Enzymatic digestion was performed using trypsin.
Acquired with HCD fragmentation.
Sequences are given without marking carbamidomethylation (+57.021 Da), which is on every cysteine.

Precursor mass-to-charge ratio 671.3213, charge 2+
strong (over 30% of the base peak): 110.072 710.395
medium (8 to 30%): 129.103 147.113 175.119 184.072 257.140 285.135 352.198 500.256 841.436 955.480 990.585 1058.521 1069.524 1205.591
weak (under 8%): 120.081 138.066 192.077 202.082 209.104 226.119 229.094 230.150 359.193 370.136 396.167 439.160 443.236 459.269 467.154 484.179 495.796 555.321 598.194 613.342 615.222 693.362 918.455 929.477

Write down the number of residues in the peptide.
The peptide is 14 residues long.

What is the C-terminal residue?
Arginine, R.

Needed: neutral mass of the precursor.
Applying (m/z − 1.00728) × 2 yields 1340.628 Da.

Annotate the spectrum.
ion	m/z
y1	175.119
b3-H2O	184.072
b3	202.082
int. NN	229.094
b5-NH3	370.136
y4	443.236
b6-NH3	484.179
y5	500.256
y6	613.342
b7-NH3	615.222
y7-NH3	693.362
y7	710.395
y8	841.436
y9	955.480
y10	1069.524

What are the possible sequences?
GSGANNMPLGGPNR (secure)

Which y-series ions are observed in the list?
y1, y4, y5, y6, y7, y8, y9 and y10.

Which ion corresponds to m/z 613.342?
The m/z 613.342 peak is y6, meaning the last 6 residues (LGGPNR), charge 1+.

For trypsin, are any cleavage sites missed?
Zero.

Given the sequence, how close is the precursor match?
The calculated m/z equals 671.3200; accordingly, the error equals +1.9 ppm.